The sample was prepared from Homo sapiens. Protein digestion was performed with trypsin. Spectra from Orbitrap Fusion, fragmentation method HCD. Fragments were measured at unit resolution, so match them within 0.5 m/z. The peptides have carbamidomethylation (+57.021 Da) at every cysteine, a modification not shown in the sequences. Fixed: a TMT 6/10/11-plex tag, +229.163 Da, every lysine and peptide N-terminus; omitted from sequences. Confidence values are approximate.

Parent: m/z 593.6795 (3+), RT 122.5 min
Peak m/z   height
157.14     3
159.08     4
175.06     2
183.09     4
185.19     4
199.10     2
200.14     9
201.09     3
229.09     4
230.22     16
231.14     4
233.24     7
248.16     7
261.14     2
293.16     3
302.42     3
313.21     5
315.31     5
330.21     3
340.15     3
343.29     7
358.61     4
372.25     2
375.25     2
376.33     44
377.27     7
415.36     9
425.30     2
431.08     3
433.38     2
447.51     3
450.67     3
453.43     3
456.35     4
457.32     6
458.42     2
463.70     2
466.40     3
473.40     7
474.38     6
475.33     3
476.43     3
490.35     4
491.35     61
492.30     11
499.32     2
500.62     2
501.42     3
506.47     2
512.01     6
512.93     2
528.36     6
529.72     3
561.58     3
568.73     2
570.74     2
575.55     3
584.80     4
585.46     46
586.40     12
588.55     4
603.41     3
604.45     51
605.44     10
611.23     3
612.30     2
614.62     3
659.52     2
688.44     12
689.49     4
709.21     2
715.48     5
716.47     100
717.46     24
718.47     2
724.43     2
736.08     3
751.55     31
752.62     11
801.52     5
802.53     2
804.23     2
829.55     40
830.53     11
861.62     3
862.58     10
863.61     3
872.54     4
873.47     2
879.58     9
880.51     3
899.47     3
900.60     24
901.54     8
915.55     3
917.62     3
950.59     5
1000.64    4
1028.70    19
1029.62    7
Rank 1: INAGMLAQFIDK
Probability correct: 99%
Chemical formula: C75[13C]8H137N17[15N]2O21S; Precursor error: +0.0 ppm; Explained intensity: 70%; Bond coverage: 11 of 11; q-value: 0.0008; Neutral mass: 1778.017 Da
Fragment assignments: {"315.31": "a1", "343.29": "b1", "376.33": "y1", "377.27": "y1+i", "415.36": "b6(2+)", "457.32": "b2", "458.42": "b2+i", "473.40": "y2-H2O", "491.35": "y2", "492.30": "y2+i", "528.36": "b3", "585.46": "b4", "604.45": "y3", "605.44": "y3+i", "688.44": "a5", "716.47": "b5", "717.46": "b5+i", "751.55": "y4", "752.62": "y4+i", "829.55": "b6", "830.53": "b6+i", "862.58": "y5-NH3", "863.61": "y5-NH3+i", "879.58": "y5", "880.51": "y5+i", "900.60": "b7", "901.54": "b7+i", "950.59": "y6", "1028.70": "b8", "1029.62": "b8+i"}